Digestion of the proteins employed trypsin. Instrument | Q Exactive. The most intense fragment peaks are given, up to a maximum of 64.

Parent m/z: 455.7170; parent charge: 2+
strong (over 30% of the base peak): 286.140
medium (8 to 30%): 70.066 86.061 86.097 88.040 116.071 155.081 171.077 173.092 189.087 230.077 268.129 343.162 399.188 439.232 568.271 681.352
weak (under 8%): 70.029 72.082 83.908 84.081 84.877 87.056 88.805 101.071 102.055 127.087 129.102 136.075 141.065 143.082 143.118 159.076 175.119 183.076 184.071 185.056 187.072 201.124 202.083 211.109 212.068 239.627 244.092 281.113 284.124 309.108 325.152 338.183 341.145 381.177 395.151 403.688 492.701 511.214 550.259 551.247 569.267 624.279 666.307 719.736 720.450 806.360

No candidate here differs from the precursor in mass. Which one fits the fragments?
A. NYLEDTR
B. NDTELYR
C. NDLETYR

Option C, NDLETYR.

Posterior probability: 0.98
Peak identities: {"175.119": "y1", "338.183": "y2", "439.232": "y3", "568.271": "y4", "681.352": "y5", "230.077": "b2", "343.162": "b3", "550.259": "y4-H2O", "551.247": "y4-NH3", "212.068": "b2-H2O", "325.152": "b3-H2O", "87.056": "a1", "202.083": "a2", "86.097": "Imm-L/I", "88.040": "Imm-D", "102.055": "Imm-E", "136.075": "Imm-Y"}